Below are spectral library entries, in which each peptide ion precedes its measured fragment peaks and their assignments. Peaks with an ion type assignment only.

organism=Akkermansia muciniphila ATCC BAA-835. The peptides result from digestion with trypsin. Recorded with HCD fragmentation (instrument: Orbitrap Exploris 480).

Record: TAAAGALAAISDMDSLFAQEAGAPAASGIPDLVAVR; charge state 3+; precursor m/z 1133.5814
101.0709/3 (Imm-Q)
104.0526/4 (Imm-M)
120.0807/14 (Imm-F)
141.1025/6 (internal AP-CO)
169.0969/10 (internal AP)
175.1190/6 (y(1))
200.1029/6 (internal AQ)
201.1239/3 (internal IS)
240.1004/4 (internal QE-H2O)
240.1365/12 (internal APA)
258.1090/5 (internal QE)
311.1737/6 (internal APAA)
327.1671/4 (internal PAAS)
329.1443/7 (internal AQE)
345.2253/10 (y(3))
347.1738/3 (internal FAQ)
354.1771/3 (b(5)-H2O)
372.1849/4 (b(5))
384.1905/4 (internal PAASG)
425.2129/6 (b(6)-H2O)
443.2246/8 (b(6))
497.2714/10 (internal PAASGI)
538.2984/8 (b(7)-H2O)
556.3091/10 (b(7))
557.3835/10 (y(5))
609.3359/11 (b(8)-H2O)
627.3473/14 (b(8))
633.3652/22 (y(13)++)
655.3822/3 (y(6)-NH3)
668.8864/3 (y(14)++)
680.3717/11 (b(9)-H2O)
698.3843/19 (b(9))
769.4571/58 (y(7))
793.4561/4 (b(10)-H2O)
811.4654/15 (b(10))
882.5509/4 (y(8))
898.5059/3 (b(11))
939.5633/15 (y(9))
1026.5925/19 (y(10))
1097.6282/14 (y(11))
1168.6711/5 (y(12))
1265.7207/100 (y(13))
1393.7797/19 (y(15))
1464.8232/8 (y(16))
Posterior probability: 99%

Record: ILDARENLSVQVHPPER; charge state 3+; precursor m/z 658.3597
101.0709/8 (Imm-Q)
110.0711/35 (Imm-H)
175.1188/14 (y(1))
199.1804/12 (a(2))
227.1757/4 (b(2))
228.1337/4 (internal NL)
249.6369/7 (y(4)++)
318.1665/18 (y(5)++)
401.2137/7 (y(3))
497.7701/7 (b(9)-H2O++)
498.2668/100 (y(4))
506.7725/5 (b(9)++)
544.6245/20 (y(14)+++)
547.3035/4 (b(10)-H2O++)
620.3377/8 (b(11)++)
635.3253/36 (y(5))
652.3520/5 (precursor-H2O+++)
652.6812/11 (precursor-NH3+++)
734.3940/17 (y(6))
738.4023/12 (b(13)++)
812.4261/7 (b(7))
816.4332/6 (y(14)++)
862.4532/16 (y(7))
865.4376/5 (y(15)-NH3++)
873.9470/14 (y(15)++)
899.9745/4 (b(16)++)
925.5096/7 (b(8))
961.5259/5 (y(8))
994.5297/7 (b(9)-H2O)
1012.5394/15 (b(9))
1083.6172/4 (a(10))
1111.6091/17 (b(10))
1239.6677/15 (b(11))
1310.7382/10 (a(12))
1338.7355/22 (b(12))
Posterior probability: 99%

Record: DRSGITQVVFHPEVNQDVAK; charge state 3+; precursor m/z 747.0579
101.0709/12 (Imm-Q)
110.0712/59 (Imm-H)
120.0807/15 (Imm-F)
129.1021/27 (y(1)-H2O)
130.0861/11 (y(1)-NH3)
147.1127/27 (y(1))
218.1498/27 (y(2))
230.1129/7 (internal TQ)
317.2181/15 (y(3))
370.6882/9 (b(7)-H2O++)
429.2262/19 (b(8)++)
478.7620/10 (b(9)++)
500.2572/28 (y(9)++)
529.2678/6 (b(5))
568.7883/16 (y(10)++)
620.8253/28 (b(11)++)
674.3397/6 (y(6))
683.2967/19 (internal PEVNQD)
708.7128/18 (y(19)+++)
733.8695/13 (b(13)++)
758.3785/26 (b(7))
773.4185/8 (y(7))
783.4059/17 (b(14)++)
902.4575/8 (y(8))
904.4564/11 (b(16)++)
928.5198/8 (a(9))
956.5154/33 (b(9))
961.9711/56 (b(17)++)
999.5110/100 (y(9))
1047.0299/11 (b(19)++)
1103.5842/60 (b(10))
1136.5656/13 (y(10))
1240.6447/28 (b(11))
1283.6282/10 (y(11))
Posterior probability: 99%

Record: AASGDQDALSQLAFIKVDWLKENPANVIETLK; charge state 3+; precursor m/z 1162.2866
115.0864/28 (a(2))
129.1021/62 (y(1)-H2O)
143.0814/37 (b(2))
147.1126/36 (y(1))
260.0877/38 (internal SGD)
361.2443/40 (y(3))
402.1618/43 (b(5))
490.2880/41 (y(4))
530.2133/30 (b(6))
603.3708/35 (y(5))
627.2364/35 (b(7)-H2O)
645.2463/58 (b(7))
716.2823/51 (b(8))
827.9608/33 (y(14)++)
828.4632/46 (y(14)++ M+1)
829.3609/46 (b(9))
984.5732/94 (y(9))
999.0541/37 (y(17)++)
999.5599/75 (y(17)++ M+1)
1098.6146/55 (y(10))
1129.1460/33 (y(19)++)
1156.6169/75 (precursor-NH3+++)
1164.6478/50 (y(20)++)
1165.1523/100 (y(20)++ M+1)
1221.1980/29 (y(21)++)
1227.6564/52 (y(11))
1328.7498/81 (y(23)++)
1355.7500/39 (y(12))
Posterior probability: 99%

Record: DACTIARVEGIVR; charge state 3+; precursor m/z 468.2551
102.0551/29 (Imm-E)
159.0766/38 (a(2))
175.1192/25 (y(1))
187.0713/21 (b(2))
336.7073/14 (y(6)++)
450.2792/53 (y(8)++)
506.8183/23 (y(9)++)
557.3401/33 (y(10)++)
608.8452/100 (y(11)++)
672.4083/30 (y(6))
Posterior probability: 99%